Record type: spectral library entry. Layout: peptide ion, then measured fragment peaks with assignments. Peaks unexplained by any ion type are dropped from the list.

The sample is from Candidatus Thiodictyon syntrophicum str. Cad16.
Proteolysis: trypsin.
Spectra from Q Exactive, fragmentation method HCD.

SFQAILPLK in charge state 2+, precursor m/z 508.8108
120.081,31 Imm-F
129.102,5 y1-H2O
130.086,4 y1-NH3
147.112,28 y1
183.149,11 LP-CO internal
207.113,93 a2
211.143,5 LP internal
235.108,11 b2
260.196,8 y2
313.185,7 QAI internal
357.249,100 y3
363.166,6 b3
434.201,7 b4
470.334,24 y4
530.264,9 b5-NH3
583.417,9 y5
654.454,40 y6
765.487,8 y7-NH3
782.512,26 y7
How sure: confident, 99%